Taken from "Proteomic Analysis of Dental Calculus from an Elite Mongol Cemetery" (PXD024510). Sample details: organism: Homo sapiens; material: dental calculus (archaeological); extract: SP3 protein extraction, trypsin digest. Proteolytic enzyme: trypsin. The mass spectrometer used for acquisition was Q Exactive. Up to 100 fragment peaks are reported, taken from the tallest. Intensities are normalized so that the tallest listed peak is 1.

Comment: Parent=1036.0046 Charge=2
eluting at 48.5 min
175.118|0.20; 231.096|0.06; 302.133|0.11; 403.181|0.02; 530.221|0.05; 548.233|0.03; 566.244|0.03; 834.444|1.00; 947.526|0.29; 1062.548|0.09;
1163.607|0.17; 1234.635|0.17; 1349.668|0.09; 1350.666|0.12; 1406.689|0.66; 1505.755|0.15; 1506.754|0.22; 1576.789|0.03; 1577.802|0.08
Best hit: YTTEAVGDATDIPTGQLYR, 99%
Modifications: none
Chemical formula: C90H139N23O33
Precursor mass error: +2.0 ppm
Bonds covered: 10 of 18
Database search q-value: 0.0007
Precursor neutral mass: 2069.995 Da
Peak labels: 175.118 = y1+ | 231.096 = int. TE | 302.133 = int. TEA | 403.181 = int. TTEA | 548.233 = b5-H2O+ | 566.244 = b5+ | 834.444 = y7+ | 947.526 = y8+ | 1062.548 = y9+ | 1163.607 = y10+ | 1234.635 = y11+ | 1349.668 = y12+ | 1350.666 = y12+ iso1 | 1406.689 = y13+ | 1505.755 = y14+ | 1506.754 = y14+ iso1 | 1576.789 = y15+